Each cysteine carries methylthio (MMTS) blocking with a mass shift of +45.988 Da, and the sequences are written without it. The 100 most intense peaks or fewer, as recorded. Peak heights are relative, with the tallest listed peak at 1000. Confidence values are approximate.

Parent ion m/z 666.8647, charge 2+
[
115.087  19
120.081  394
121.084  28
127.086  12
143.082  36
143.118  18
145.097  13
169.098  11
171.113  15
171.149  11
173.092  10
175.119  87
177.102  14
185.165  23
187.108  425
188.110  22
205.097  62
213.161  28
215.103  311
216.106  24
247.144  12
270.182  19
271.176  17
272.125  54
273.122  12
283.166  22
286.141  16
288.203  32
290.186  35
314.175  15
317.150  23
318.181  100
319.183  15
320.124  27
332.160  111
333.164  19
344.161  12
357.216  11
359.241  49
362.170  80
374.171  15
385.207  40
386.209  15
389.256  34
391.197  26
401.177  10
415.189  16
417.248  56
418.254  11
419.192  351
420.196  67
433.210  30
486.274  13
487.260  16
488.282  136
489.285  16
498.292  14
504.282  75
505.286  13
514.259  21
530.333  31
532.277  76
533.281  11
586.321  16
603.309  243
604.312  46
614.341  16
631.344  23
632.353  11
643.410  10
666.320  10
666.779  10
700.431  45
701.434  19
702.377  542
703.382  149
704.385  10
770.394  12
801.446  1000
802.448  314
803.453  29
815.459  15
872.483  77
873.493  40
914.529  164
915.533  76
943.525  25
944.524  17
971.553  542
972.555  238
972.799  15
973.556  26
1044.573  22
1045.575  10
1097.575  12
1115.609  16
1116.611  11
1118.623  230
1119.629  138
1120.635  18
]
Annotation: 175.119 (y1); 288.203 (y2); 359.241 (y3); 488.282 (y4); 603.309 (y5); 702.377 (y6); 801.446 (y7); 914.529 (y8); 971.553 (y9); 1118.623 (y10); 215.103 (b2); 362.170 (b3); 419.192 (b4); 532.277 (b5); 631.344 (b6); 271.176 (y2-NH3); 344.161 (b3-H2O); 187.108 (a2); 391.197 (a4); 504.282 (a5); 143.118 (internal-GI-CO); 171.113 (internal-GI); 177.102 (internal-FG-CO); 185.165 (internal-IV-CO); 205.097 (internal-FG); 213.161 (internal-IV); 247.144 (internal-VF); 270.182 (internal-GIV); 318.181 (internal-FGI); 417.248 (internal-VFGI); 120.081 (imm F); 121.084 (imm F 13C); 188.110 (a2 13C); 216.106 (b2 13C); 319.183 (internal-FGI 13C); 418.254 (internal-VFGI 13C); 420.196 (b4 13C); 489.285 (y4 13C); 505.286 (a5 13C); 533.281 (b5 13C); 604.312 (y5 13C); 632.353 (b6 13C); 703.382 (y6 13C); 704.385 (y6 13C2); 802.448 (y7 13C); 803.453 (y7 13C2); 915.533 (y8 13C); 972.555 (y9 13C); 973.556 (y9 13C2); 1119.629 (y10 13C); 1120.635 (y10 13C2)
Shortlist:
  DVFGIVVDEAIR - near certain
Modified residues: none
Precursor error: +4.7 ppm
Share of listed intensity explained: 85%
Neutral mass: 1331.715 Da
Order taken from the database: D1-V2

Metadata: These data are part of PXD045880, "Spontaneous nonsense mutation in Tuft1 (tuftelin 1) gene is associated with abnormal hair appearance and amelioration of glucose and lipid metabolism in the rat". Species: Rattus norvegicus. The sample: strain: BXH6 recombinant inbred; material: liver; genotype: wild type. Proteins were cut into peptides with trypsin. Tandem mass spectra were obtained on Orbitrap Exploris 480 by means of HCD fragmentation.